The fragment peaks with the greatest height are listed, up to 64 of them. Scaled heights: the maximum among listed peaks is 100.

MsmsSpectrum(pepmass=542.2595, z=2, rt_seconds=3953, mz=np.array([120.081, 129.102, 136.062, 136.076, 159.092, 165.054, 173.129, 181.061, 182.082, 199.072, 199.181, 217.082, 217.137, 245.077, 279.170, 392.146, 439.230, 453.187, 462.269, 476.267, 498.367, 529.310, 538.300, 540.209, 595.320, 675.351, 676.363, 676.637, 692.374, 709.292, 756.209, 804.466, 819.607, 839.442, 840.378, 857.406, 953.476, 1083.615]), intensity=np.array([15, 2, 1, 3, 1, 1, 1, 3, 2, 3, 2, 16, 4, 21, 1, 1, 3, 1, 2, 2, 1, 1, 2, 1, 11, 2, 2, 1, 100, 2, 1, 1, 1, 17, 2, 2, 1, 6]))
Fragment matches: 182.08 = y1 +Y | 439.23 = y3 +RT | 538.30 = y4 +V | 595.32 = y5 +G | 692.37 = y6 +P | 839.44 = y7 +F | 245.08 = b2 +DE | 392.15 = b3 +F | 675.35 = y6-NH3 | 217.08 = a2 | 120.08 = Imm-F | 136.08 = Imm-Y
ID: DEFPGVRTY
Conf.: firm, 99%
Chemical formula: C49H70N12O16
Precursor error: +1.1 ppm
From protein: Aggrecan core protein (ACAN, P16112)
Protein positions: 225-233
Order taken from the database: D1-E2, R7-T8

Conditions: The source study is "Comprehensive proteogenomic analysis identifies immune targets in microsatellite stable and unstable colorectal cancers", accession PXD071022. Sampled organism(s): Homo sapiens. Sample conditions: material: primary tumor tissue (rectum); clinical group: rectum adenocarcinoma; extract: HLA class I peptides (W6/32 immunoprecipitation). Enzyme field: none; sample not digested. Instrument for these spectra: Orbitrap Ascend.